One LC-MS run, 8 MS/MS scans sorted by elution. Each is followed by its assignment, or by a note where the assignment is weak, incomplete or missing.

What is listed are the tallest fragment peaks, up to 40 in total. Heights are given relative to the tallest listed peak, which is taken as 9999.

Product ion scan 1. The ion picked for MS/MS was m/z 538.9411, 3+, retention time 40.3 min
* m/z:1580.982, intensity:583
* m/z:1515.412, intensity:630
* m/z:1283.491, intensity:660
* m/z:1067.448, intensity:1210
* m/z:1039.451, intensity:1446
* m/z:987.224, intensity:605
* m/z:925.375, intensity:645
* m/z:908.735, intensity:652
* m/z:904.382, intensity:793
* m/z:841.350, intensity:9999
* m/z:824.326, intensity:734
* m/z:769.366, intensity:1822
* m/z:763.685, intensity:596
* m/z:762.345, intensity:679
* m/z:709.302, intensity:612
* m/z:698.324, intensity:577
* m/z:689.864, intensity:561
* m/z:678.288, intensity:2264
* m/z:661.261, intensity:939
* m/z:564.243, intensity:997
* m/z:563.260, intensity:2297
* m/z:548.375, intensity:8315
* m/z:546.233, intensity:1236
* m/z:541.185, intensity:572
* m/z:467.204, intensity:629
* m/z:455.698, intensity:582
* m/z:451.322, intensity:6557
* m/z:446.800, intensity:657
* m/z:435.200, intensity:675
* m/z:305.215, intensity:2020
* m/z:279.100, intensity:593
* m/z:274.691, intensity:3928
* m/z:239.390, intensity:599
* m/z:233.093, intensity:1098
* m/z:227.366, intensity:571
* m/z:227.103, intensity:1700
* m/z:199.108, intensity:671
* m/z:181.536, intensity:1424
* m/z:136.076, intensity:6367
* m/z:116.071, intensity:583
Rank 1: YNERYDPEPK(+304.21)
Confidence: moderate, 75%
Could also be: none close
Observed mass: 1613.801 Da
Marked peaks: 136.076: Imm-Y | 199.108: internal PE-CO | 227.103: internal PE | 274.691: y2^2 | 279.100: internal YD | 305.215: tag ion | 435.200: internal RYD | 451.322: y1 | 546.233: b4-NH3 | 548.375: y2 | 563.260: b4 | 564.243: internal ERYD | 709.302: b5-NH3 | 824.326: b6-NH3 | 841.350: b6 | 1039.451: a8 | 1067.448: b8

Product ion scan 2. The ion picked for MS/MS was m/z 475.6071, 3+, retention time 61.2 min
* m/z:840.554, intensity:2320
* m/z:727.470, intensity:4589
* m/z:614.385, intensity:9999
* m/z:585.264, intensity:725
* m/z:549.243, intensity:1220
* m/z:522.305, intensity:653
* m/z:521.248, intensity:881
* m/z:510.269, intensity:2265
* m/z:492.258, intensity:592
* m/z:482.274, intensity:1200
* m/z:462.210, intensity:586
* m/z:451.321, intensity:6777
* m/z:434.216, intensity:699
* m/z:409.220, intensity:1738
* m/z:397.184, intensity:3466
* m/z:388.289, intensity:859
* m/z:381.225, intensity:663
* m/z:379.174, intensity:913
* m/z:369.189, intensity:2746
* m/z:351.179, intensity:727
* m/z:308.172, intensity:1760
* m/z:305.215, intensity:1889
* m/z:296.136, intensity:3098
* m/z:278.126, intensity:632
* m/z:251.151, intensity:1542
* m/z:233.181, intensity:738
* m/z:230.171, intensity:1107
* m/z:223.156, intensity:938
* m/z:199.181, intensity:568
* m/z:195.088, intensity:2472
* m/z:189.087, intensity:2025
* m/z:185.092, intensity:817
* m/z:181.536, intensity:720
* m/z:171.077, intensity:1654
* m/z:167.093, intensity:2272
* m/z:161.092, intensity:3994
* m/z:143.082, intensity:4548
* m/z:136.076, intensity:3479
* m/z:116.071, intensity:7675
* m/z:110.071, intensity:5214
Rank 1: STTTGHLIYK(+304.21)
Confidence: very strong, 99%
Could also be: none close
Observed mass: 1423.799 Da
Marked peaks: 110.071: Imm-H | 136.076: Imm-Y | 161.092: a2 | 167.093: internal GH-CO | 171.077: b2-H2O | 189.087: b2 | 195.088: internal GH | 223.156: internal HL-CO | 251.151: internal HL | 278.126: internal TGH-H2O | 296.136: internal TGH | 305.215: tag ion | 308.172: internal GHL | 397.184: internal TTGH | 409.220: internal TGHL | 451.321: y1 | 585.264: b6 | 614.385: y2 | 727.470: y3 | 840.554: y4

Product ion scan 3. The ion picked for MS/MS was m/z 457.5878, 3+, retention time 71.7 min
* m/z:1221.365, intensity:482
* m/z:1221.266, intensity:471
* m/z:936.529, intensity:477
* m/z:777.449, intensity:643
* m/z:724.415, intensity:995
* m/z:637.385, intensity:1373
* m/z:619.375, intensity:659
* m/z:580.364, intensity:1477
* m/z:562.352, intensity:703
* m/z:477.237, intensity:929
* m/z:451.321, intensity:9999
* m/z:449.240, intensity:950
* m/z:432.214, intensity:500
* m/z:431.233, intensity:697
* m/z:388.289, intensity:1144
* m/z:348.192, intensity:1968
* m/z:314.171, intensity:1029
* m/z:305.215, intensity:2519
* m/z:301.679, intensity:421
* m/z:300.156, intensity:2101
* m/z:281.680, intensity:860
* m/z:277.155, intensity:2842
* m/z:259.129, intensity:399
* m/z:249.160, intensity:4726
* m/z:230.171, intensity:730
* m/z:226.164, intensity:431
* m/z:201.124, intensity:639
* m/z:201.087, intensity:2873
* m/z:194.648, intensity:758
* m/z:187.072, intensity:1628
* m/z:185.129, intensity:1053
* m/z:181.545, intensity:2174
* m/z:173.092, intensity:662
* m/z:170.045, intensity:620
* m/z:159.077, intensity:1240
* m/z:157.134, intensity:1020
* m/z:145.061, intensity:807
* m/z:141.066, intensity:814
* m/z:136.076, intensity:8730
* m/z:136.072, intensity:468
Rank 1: YLAEVASGEK(+304.21)
Confidence: very strong, 99%
Could also be: none close
Observed mass: 1369.742 Da
Marked peaks: 136.076: Imm-Y | 141.066: internal AS-H2O | 145.061: internal SG | 157.134: internal LA-CO | 159.077: internal AS | 173.092: internal AE-CO | 185.129: internal LA | 187.072: internal GE | 201.087: internal AE | 226.164: y1^2 | 249.160: a2 | 277.155: b2 | 281.680: y2-H2O^2 | 300.156: internal AEV | 305.215: tag ion | 314.171: internal LAE | 348.192: b3 | 449.240: a4 | 451.321: y1 | 477.237: b4 | 562.352: y2-H2O | 580.364: y2 | 619.375: y3-H2O | 637.385: y3 | 724.415: y4 | 777.449: y5-H2O

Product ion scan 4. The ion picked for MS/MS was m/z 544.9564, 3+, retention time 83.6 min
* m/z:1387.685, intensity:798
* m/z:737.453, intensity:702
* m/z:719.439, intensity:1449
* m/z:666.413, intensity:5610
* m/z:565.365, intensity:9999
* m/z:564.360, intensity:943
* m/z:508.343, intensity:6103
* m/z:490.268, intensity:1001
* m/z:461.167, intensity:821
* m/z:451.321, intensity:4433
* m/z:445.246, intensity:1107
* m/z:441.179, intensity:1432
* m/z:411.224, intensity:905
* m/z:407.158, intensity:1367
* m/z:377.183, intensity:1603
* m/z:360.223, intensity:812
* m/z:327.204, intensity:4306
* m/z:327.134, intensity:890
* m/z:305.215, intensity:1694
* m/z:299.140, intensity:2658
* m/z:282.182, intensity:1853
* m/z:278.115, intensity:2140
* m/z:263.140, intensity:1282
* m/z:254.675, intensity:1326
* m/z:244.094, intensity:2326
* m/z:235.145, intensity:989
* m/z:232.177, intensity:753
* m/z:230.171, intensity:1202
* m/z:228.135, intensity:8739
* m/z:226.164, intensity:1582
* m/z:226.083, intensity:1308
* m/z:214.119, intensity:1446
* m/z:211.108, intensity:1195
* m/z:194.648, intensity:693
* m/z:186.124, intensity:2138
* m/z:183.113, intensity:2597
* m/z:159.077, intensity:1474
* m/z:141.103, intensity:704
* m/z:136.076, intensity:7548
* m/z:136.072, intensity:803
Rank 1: INVYYNEATGGK(+304.21)
Confidence: very strong, 99%
Could also be: none close
Observed mass: 1631.847 Da
Marked peaks: 136.076: Imm-Y | 159.077: internal TG | 186.124: internal NV-CO | 211.108: b2-NH3 | 214.119: internal NV | 226.083: internal NE-H2O | 226.164: y1^2 | 228.135: b2 | 235.145: internal VY-CO | 244.094: internal NE | 254.675: y2^2 | 263.140: internal VY | 278.115: internal YN | 299.140: internal YY-CO | 305.215: tag ion | 327.134: internal YY | 327.204: b3 | 360.223: y5-H2O^2 | 377.183: internal NVY | 407.158: internal YNE | 441.179: internal YYN | 451.321: y1 | 490.268: b4 | 508.343: y2 | 565.365: y3 | 666.413: y4 | 719.439: y5-H2O | 737.453: y5

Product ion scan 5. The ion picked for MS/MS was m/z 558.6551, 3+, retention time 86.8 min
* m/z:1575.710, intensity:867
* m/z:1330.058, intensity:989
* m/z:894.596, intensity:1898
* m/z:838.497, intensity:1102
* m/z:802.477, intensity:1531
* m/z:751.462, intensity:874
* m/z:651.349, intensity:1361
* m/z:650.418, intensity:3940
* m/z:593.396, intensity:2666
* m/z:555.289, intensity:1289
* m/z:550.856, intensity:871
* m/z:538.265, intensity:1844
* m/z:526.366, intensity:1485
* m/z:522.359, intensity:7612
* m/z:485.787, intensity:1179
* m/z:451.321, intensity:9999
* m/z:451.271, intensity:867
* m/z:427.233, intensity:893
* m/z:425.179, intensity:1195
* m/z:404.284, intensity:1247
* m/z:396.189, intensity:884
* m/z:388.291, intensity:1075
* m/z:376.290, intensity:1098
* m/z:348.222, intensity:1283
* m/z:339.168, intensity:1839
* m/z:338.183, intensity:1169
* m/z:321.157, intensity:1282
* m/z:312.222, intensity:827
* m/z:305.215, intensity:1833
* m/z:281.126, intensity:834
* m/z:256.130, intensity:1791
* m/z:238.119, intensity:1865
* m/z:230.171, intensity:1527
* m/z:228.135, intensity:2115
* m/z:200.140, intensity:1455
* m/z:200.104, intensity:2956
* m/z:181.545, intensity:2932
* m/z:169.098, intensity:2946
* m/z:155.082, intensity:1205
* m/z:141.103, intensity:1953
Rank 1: GAAQNIIPASTGAAK(+304.21)
Confidence: very strong, 99%
Could also be: none close
Observed mass: 1672.943 Da
Marked peaks: 141.103: internal PA-CO | 169.098: internal PA | 200.104: b3 | 200.140: internal NI-CO | 228.135: internal NI | 238.119: internal PAS-H2O | 256.130: internal PAS | 305.215: tag ion | 425.179: b5-NH3 | 427.233: internal AQNI | 451.321: y1 | 522.359: y2 | 538.265: b6-NH3 | 555.289: b6 | 593.396: y3 | 650.418: y4 | 651.349: b7-NH3 | 751.462: y5 | 838.497: y6

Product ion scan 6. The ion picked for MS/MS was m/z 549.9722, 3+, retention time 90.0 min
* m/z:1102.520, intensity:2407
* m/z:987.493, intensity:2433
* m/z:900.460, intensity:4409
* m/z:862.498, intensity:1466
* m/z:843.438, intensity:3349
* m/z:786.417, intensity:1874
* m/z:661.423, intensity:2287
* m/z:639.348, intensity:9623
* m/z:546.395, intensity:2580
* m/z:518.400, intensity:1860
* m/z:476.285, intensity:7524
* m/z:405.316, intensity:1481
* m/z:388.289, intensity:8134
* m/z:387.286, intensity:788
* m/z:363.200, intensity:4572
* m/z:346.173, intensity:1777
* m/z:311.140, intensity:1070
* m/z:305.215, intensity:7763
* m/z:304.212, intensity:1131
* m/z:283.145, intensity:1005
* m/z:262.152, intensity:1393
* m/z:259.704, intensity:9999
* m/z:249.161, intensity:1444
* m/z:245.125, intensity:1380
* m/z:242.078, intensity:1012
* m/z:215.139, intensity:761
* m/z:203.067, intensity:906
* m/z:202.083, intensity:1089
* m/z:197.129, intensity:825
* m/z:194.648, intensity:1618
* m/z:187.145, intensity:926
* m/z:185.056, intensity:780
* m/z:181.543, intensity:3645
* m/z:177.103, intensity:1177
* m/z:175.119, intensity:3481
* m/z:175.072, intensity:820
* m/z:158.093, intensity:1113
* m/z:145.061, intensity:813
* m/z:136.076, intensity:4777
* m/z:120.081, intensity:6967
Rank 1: (+304.21)-KLDSGGFYITSR
Confidence: strong, 85%
Could also be: K(+304.21)LDSGGFYITSR - very weak, 10%
Observed mass: 1646.895 Da
Marked peaks (top candidate): 120.081: Imm-F | 136.076: Imm-Y | 145.061: internal SG | 158.093: y1-NH3 | 175.072: internal DS-CO | 175.119: y1 | 185.056: internal DS-H2O | 187.145: internal IT-CO | 197.129: internal IT-H2O | 202.083: internal SGG | 203.067: internal DS | 215.139: internal IT | 245.125: y2-NH3 | 262.152: y2 | 283.145: internal FY-CO | 305.215: tag ion | 311.140: internal FY | 346.173: y3-NH3 | 363.200: y3 | 405.316: a1 | 476.285: y4 | 518.400: a2 | 546.395: b2 | 639.348: y5 | 661.423: b3 | 786.417: y6 | 843.438: y7 | 862.498: b6 | 900.460: y8 | 987.493: y9 | 1102.520: y10

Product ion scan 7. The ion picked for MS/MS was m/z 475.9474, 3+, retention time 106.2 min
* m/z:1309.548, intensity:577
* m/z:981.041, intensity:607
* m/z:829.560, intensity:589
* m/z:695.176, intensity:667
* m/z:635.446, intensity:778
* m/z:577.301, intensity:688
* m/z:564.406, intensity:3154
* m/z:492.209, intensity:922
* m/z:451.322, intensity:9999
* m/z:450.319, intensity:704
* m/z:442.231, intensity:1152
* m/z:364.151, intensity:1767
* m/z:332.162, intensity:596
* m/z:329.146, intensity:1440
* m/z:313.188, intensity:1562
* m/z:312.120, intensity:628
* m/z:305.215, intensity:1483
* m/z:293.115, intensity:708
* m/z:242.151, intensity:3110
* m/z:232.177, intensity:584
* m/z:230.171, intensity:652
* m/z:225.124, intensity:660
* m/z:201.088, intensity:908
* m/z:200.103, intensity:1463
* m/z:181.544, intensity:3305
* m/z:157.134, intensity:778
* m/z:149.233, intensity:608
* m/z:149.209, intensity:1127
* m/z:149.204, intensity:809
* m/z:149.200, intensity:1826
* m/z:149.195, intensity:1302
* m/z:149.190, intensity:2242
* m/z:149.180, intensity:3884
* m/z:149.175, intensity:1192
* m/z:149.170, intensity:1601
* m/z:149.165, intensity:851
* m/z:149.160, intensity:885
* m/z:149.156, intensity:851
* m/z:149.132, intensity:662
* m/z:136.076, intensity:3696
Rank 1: IQAEYVSALK(+304.21)
Confidence: very strong, 99%
Could also be: none close
Observed mass: 1424.820 Da
Marked peaks: 136.076: Imm-Y | 225.124: b2-NH3 | 242.151: b2 | 305.215: tag ion | 313.188: b3 | 329.146: internal QAE | 364.151: internal AEY | 442.231: b4 | 451.322: y1 | 492.209: internal QAEY | 564.406: y2 | 635.446: y3

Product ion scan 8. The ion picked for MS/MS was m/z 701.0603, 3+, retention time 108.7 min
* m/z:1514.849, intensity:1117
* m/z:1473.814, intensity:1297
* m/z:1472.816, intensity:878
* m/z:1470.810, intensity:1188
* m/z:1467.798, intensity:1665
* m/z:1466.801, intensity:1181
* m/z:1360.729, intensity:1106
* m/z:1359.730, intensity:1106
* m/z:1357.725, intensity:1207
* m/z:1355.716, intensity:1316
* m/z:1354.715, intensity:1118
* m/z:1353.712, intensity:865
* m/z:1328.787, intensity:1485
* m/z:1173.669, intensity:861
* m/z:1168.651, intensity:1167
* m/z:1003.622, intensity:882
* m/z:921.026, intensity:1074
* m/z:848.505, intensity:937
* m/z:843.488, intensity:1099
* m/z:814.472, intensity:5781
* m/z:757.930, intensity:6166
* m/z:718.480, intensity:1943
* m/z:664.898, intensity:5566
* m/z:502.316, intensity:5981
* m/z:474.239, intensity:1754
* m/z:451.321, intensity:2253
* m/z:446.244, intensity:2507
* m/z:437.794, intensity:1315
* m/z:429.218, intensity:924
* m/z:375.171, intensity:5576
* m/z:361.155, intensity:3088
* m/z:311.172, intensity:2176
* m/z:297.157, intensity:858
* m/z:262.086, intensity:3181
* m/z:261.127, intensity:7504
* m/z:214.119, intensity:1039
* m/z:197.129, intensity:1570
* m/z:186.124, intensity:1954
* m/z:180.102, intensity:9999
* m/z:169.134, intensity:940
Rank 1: IM(+15.99)NVIGEPIDERGPIK(+304.21)
Confidence: very strong, 99%
Could also be: none close
Observed mass: 2100.159 Da
Marked peaks: 186.124: internal NV-CO | 197.129: b2-CH4SO | 214.119: internal NV | 261.127: b2 | 262.086: internal M(+15.99)N | 311.172: b3-CH4SO | 361.155: internal M(+15.99)NV | 375.171: b3 | 437.794: y5^2 | 446.244: a4 | 451.321: y1 | 474.239: b4 | 502.316: y6^2 | 664.898: y9^2 | 718.480: y4 | 757.930: y11^2 | 814.472: y12^2 | 921.026: y14^2 | 1003.622: y6 | 1328.787: y9 | 1514.849: y11

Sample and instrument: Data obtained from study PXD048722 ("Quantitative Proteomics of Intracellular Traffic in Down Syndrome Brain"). Material from Mus musculus was analysed. Sample details: strain: Ts65Dn x B6C3F1 offspring; material: cerebral cortex synaptic fraction; extract: Triton-insoluble synaptic fraction. The protease used was trypsin. The instrument in this experiment was Orbitrap Fusion.